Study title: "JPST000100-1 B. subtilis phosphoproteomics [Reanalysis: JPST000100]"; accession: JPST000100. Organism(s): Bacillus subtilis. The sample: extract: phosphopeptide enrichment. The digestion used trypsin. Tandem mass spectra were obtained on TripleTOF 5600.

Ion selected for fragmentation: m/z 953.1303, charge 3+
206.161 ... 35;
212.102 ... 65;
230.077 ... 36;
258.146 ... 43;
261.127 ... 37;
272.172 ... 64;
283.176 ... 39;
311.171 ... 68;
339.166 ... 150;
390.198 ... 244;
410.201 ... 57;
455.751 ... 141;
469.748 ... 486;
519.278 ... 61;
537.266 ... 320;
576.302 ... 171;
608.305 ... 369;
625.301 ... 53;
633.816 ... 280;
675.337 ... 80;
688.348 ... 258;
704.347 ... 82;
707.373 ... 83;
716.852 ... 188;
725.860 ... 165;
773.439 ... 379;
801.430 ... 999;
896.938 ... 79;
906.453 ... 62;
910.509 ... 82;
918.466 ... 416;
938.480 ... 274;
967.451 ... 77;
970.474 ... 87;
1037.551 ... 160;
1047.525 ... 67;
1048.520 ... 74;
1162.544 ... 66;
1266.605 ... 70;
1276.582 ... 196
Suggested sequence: RIETGMIHVNDTTINDEPNVAFGGEK (almost certain)
Modified residues: none | Error: -0.8 ppm | Explained intensity: 84% | Bonds covered: 14 of 25 | From protein: Benzaldehyde dehydrogenase YfmT (yfmT, O06478) | Observed mass: 2856.369 Da
Fragment matches: 212.10: int. PN, 230.08: int. ND, 258.15: y2-H2O, 311.17: int. PNV, 390.20: y4, 469.75: b8^2, 519.28: b9^2, 537.27: y5, 576.30: b10^2, 608.31: y6, 625.30: b11-NH3^2, 633.82: b11^2, 675.34: b12-H2O^2, 688.35: b6, 707.37: y7, 725.86: b13-H2O^2, 773.44: a7, 801.43: b7, 896.94: b16-H2O^2, 918.47: y9, 938.48: b8, 970.47: b17^2, 1037.55: b9, 1047.53: y10, 1048.52: y10+i, 1162.54: y11, 1276.58: y12